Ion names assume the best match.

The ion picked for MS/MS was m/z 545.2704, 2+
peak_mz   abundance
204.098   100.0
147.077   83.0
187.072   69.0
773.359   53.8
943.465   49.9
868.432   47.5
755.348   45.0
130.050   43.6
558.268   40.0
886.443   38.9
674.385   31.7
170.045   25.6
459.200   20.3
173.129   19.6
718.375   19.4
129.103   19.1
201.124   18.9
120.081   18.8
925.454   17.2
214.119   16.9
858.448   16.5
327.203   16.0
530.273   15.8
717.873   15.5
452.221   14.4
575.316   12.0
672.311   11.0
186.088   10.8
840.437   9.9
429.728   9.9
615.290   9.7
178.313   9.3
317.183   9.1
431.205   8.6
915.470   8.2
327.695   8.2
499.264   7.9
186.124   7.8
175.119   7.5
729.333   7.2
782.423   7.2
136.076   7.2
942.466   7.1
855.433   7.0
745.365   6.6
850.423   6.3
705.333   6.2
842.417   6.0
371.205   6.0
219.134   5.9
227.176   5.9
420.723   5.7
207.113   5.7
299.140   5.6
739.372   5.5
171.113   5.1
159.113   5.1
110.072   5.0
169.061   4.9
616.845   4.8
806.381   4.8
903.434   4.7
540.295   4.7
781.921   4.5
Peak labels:
147.077: y1 +Q
204.098: y2 +G
317.183: y3 +L
855.433: y9
942.466: y10 +S
459.200: b4
558.268: b5 +V
615.290: b6 +G
672.311: b7 +G
773.359: b8 +T
886.443: b9 +L
943.465: b10 +G
130.050: y1-17
186.088: y2-18
187.072: y2-17
299.140: b6-18^2+
755.348: b8-18
868.432: b9-18
925.454: b10-18
207.113: a2
431.205: a4
530.273: a5
745.365: a8
858.448: a9
915.470: a10
171.113: int LG
214.119: int VGG
110.072: Imm-H
120.081: Imm-F
Putative peptide: FSSHVGGTLGQ (99%)
Molecular formula: C47H72N14O16; Bonds covered: 9 of 10; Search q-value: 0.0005; Taxon: Homo sapiens; Cleavage: one end was not made by the enzyme

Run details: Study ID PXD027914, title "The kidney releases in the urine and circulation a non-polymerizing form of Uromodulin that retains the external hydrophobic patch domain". The sample was taken from Homo sapiens. Recorded for this sample: method: Orbitrap Fusion Lumos, trypsin digest, EThcD. Digestion protease: trypsin. The experiment used HCD for fragmentation.